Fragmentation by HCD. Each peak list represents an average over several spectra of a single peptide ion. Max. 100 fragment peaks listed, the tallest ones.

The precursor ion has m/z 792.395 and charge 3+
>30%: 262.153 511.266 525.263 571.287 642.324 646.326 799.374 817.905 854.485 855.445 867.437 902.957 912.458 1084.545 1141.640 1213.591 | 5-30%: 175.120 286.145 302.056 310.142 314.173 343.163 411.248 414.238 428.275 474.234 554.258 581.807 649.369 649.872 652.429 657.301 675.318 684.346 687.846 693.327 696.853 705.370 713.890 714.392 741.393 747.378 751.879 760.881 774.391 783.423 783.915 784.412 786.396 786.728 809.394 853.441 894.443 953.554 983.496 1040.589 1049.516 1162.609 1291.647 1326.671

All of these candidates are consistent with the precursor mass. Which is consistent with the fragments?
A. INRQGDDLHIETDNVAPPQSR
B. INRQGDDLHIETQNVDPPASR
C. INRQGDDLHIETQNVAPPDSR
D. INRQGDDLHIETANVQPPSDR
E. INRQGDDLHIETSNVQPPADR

C fits best.

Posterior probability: 99%
Assignments: y2 262.153 | y5 571.287 | b9++ 525.263 | y6 642.324 | b7 799.374 | b14++ 817.905 | b11++ 646.326 | y11 1213.591 | b8 912.458 | b15++ 867.437 | y8 855.445 | b16++ 902.957 | y10 1084.545 | parent-NH3+++ 786.728 | b10++ 581.807 | b9 1049.516 | y1 175.120 | y7 741.393 | b12-H2O++ 687.846 | b13++ 760.881 | y12 1326.671 | y9 983.496 | parent-H2O+++ 786.396 | b6 684.346 | b12++ 696.853 | b10 1162.609 | PPD internal 310.142 | b8-H2O 894.443 | y5-NH3 554.258 | b14-NH3++ 809.394 | b13-H2O++ 751.879 | b11 1291.647 | y5++ 286.145 | y4 474.234